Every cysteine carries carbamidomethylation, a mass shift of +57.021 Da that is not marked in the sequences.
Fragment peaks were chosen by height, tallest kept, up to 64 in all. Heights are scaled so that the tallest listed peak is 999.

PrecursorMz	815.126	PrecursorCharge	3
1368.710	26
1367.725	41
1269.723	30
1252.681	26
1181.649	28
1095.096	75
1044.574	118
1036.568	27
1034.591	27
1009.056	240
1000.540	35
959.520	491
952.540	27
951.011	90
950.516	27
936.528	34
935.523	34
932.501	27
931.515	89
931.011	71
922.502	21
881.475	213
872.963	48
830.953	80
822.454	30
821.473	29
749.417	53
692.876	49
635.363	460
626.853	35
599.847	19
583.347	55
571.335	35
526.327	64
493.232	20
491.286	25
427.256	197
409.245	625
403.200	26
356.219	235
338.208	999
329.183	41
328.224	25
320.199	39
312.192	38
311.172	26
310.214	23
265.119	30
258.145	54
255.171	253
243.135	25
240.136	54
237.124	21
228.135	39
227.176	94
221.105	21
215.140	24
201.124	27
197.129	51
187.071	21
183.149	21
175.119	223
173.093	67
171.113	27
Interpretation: (+27.99)-LITAVGVTYLDAFVNHLSAVRR
Probability: 0.90
Competing matches: none
Modifications: formylation on the N-terminus
Share of listed intensity explained: 94%
Backbone bonds with an ion: 13 of 21
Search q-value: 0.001
Protein: TonB-dependent receptor (NITMOv2_1614, A0A0K2GAR6)
Protein positions: 577-598
Species: Nitrospira moscoviensis
Measured neutral mass: 2442.356 Da
Order not fixed by the main ion series: L1-I2, F13-V14, N15-R21
Marked peaks: y(1) = 175.119 | y(8) = 952.540 | y(10)^2 = 599.847 | y(11) = 1269.723 | y(11)^2 = 635.363 | y(12)^2 = 692.876 | y(13)^2 = 749.417 | y(14)^2 = 830.953 | y(15)^2 = 881.475 | y(16)^2 = 931.011 | y(17)^2 = 959.520 | y(18)^2 = 1009.056 | y(19)^2 = 1044.574 | y(20)^2 = 1095.096 | b(2) = 255.171 | b(3) = 356.219 | b(4) = 427.256 | b(5) = 526.327 | b(6) = 583.347 | y(5)-NH3 = 571.335 | y(7)-NH3 = 821.473 | y(8)-NH3 = 935.523 | y(9)-NH3 = 1034.591 | y(10)-NH3 = 1181.649 | y(11)-NH3^2 = 626.853 | y(12)-NH3 = 1367.725 | y(15)-NH3^2 = 872.963 | y(16)-NH3^2 = 922.502 | y(17)-H2O^2 = 950.516 | y(17)-NH3^2 = 951.011 | y(18)-NH3^2 = 1000.540 | b(3)-H2O = 338.208 | b(4)-H2O = 409.245 | a(2) = 227.176 | a(3) = 328.224 | internal AV = 171.113 | internal TA = 173.093 | internal DA = 187.071 | internal IT-H2O = 197.129 | internal VT = 201.124 | internal IT = 215.140 | internal AVG = 228.135 | internal TY-CO = 237.124 | internal GVT-H2O = 240.136 | internal GVT = 258.145 | internal TY = 265.119 | internal TAVG = 329.183 | internal TYLD = 493.232 | y(16)^2 isotope = 931.515 | y(8)-NH3 isotope = 936.528

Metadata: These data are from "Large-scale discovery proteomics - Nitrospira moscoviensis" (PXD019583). Organism of origin: Nitrospira moscoviensis. Experimental condition: strain: M-1; genome: NZ_CP011801.1; material: cells; medium: NOB mineral salts medium with nitrite; setting: membrane bioreactor, steady state; extract: membrane protein fraction (DDM solubilised). Cleavage enzyme: trypsin. MS instrument: Q Exactive.